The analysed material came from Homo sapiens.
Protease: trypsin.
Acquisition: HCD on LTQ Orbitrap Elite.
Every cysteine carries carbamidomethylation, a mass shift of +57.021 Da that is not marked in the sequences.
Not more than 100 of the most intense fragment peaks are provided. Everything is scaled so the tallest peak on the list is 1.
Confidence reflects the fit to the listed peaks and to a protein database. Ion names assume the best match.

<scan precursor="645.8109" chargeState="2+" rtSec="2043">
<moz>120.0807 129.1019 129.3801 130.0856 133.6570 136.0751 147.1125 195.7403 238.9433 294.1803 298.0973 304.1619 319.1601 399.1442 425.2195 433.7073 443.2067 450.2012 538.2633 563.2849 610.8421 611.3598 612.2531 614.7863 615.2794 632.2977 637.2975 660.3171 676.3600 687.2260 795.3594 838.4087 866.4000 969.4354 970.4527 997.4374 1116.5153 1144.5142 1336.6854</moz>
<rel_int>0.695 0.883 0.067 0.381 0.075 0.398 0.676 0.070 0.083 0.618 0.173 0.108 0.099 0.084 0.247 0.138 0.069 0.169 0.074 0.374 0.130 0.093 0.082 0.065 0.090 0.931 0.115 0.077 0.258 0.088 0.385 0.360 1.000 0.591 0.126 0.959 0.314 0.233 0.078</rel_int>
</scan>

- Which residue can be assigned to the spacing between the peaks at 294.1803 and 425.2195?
  The match is methionine (M): gap 131.0392, residue mass 131.0405.

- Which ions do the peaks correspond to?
  120.08 = imm(F), 129.10 = y1-H2O, 130.09 = y1-NH3, 136.08 = imm(Y), 147.11 = y1, 294.18 = y2, 425.22 = y3, 433.71 = b8++, 632.30 = b6, 637.30 = p-NH3++, 795.36 = b7, 866.40 = b8, 997.44 = b9, 1116.52 = a10, 1144.51 = b10

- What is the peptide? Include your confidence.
  RTSTADYAMFK
P(correct): 0.99
Other possibilities: none

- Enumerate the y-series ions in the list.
  y1, y2 and y3.

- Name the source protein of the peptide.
  Fibrinogen gamma chain (FGG, P02679), residues 282 to 292.

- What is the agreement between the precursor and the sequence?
  m/z (calc) = 645.8110; error = -0.1 ppm.

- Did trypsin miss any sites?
  The peptide has 1, after R1.